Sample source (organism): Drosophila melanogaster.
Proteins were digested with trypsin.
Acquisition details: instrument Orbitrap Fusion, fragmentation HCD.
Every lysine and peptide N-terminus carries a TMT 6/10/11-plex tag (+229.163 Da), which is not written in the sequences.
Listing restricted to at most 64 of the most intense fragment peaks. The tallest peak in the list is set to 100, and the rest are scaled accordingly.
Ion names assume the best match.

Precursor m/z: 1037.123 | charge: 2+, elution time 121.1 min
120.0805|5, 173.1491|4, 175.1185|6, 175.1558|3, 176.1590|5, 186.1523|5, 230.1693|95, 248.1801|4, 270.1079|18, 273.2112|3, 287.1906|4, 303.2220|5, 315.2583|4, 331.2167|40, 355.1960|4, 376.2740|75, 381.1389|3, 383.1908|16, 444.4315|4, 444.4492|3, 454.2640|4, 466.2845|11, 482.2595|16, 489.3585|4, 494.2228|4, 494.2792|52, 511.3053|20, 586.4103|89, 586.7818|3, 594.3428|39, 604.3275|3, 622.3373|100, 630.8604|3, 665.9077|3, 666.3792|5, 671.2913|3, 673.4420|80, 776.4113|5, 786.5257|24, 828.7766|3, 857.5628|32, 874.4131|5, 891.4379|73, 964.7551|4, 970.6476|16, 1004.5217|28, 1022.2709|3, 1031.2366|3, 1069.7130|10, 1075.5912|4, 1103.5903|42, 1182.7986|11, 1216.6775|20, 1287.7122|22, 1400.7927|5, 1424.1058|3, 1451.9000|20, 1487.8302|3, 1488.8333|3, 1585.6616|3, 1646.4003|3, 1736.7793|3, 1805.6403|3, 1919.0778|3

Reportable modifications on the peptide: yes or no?
No, nothing to report.

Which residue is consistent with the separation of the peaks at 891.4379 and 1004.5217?
The match is leucine or isoleucine (L/I): gap 113.0838, residue mass 113.0841.

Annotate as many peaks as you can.
whole tag at 230.1693 | internal-PGD at 270.1079 | a1 at 303.2220 | b1 at 331.2167 | y1 at 376.2740 | internal-PGDI at 383.1908 | a2 at 466.2845 | internal-PGDIV at 482.2595 | y2 at 489.3585 | b2 at 494.2792 | y3 at 586.4103 | a3 at 594.3428 | b3-H2O at 604.3275 | b3 at 622.3373 | y4 at 673.4420 | b5 at 776.4113 | y5 at 786.5257 | y6 at 857.5628 | b6-NH3 at 874.4131 | b6 at 891.4379 | y7 at 970.6476 | b7 at 1004.5217 | y8 at 1069.7130 | a8 at 1075.5912 | b8 at 1103.5903 | y9 at 1182.7986 | b9 at 1216.6775 | b10 at 1287.7122 | b11 at 1400.7927 | y12 at 1451.9000 | b12 at 1487.8302 | b12 iso1 at 1488.8333

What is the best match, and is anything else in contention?
TYQPGDIVIAISPIK
Confidence in the match: near certain
Other possibilities: none

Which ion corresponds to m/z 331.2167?
That peak, m/z 331.2167, is b1: the first residue (T), charge 1+.

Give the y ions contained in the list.
y1, y2, y3, y4, y5, y6, y7, y8, y9 and y12.

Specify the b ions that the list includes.
b1, b2, b3, b5, b6, b7, b8, b9, b10, b11 and b12.